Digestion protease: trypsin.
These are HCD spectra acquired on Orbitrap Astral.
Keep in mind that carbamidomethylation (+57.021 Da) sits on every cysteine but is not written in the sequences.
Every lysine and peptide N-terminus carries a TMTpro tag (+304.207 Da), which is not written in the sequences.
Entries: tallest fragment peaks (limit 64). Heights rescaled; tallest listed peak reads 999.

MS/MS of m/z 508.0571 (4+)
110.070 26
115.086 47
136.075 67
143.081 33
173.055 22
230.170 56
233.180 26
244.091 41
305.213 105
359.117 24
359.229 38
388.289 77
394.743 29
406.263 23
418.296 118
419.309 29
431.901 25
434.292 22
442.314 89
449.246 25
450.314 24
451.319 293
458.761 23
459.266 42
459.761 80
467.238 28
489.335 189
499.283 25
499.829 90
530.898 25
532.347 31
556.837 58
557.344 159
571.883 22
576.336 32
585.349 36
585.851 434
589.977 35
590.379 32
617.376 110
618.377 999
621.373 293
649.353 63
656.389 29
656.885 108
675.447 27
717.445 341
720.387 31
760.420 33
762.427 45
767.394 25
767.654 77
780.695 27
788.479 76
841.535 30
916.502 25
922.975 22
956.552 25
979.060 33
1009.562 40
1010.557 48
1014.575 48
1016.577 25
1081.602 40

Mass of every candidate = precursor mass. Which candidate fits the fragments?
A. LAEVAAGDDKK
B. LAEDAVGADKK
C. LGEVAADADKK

Option A. Ion matches (b and y): 12 for A, 6 for B and 4 for C.

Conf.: near certain
Peak annotations: 115.09 [int AA-CO]; 143.08 [int AA]; 173.06 [int GD]; 244.09 [int AGD]; 305.21 [tag ion]; 359.12 [int AGDD]; 418.30 [b(1)]; 434.29 [y(1)-NH3]; 442.31 [y(2)(2+)]; 451.32 [y(1)]; 489.34 [b(2)]; 499.83 [y(3)(2+)]; 557.34 [y(4)(2+)]; 585.85 [y(5)(2+)]; 590.38 [a(3)]; 618.38 [b(3)]; 621.37 [y(6)(2+)]; 656.89 [y(7)(2+)]; 717.45 [b(4)]; 720.39 [int GDDK]; 762.43 [y(9)-NH3(2+)]; 788.48 [b(5)]